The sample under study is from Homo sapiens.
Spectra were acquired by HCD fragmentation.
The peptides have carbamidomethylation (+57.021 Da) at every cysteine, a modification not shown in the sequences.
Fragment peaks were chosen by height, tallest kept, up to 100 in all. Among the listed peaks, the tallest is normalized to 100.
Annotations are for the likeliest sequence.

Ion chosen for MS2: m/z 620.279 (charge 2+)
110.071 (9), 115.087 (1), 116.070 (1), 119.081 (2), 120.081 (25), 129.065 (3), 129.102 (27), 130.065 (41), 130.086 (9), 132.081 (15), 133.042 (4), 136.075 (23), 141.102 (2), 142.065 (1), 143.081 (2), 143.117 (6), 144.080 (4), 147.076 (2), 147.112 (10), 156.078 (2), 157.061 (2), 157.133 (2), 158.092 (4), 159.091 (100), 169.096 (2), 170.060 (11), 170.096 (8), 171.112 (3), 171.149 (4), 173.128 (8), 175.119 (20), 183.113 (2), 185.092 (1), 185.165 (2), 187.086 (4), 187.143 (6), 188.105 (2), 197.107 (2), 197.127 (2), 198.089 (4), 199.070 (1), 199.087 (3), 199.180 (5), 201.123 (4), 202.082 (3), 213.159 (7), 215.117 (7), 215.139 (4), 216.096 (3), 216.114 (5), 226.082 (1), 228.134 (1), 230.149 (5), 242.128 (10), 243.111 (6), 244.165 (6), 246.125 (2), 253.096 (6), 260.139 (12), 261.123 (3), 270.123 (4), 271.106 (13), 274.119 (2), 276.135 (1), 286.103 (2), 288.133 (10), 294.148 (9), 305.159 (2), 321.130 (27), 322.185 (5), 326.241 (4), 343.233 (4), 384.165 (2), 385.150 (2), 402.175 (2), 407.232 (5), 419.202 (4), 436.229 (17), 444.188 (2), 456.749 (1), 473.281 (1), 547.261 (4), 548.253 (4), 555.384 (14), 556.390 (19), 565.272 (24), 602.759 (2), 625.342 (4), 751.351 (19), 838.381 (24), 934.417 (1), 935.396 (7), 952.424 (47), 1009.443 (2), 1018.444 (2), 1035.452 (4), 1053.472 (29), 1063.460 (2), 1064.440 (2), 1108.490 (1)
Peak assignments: imm F = 120.081; y1-NH3 = 158.092; imm W = 159.091; y1 = 175.119; internal TN-H2O = 198.089; internal NS = 202.082; internal TN = 216.096; internal SW-CO = 246.125; a2 = 260.139; b2-H2O = 270.123; internal SW = 274.119; b2 = 288.133; y2-NH3 = 305.159; y2 = 322.185; b3-H2O = 384.165; b3-NH3 = 385.150; b3 = 402.175; y3-NH3 = 419.202; y3 = 436.229; y4-H2O = 547.261; y4 = 565.272; y5 = 751.351; y6 = 838.381; y7-H2O = 934.417; y7-NH3 = 935.396; y7 = 952.424; y8-H2O = 1035.452; y8 = 1053.472
Leading candidate: WTNSWENFR 99%
PTMs: none; Elemental formula: C57H74N16O16; Calculated mass: 1238.5469 Da; Matched intensity: 48%; Cleavages seen: 8 of 8; Protein match: N-acetylgalactosamine-6-sulfatase (GALNS, P34059); Location: 405-413; Species: Homo sapiens; Neutral mass: 1238.543 Da; Order taken from the database: none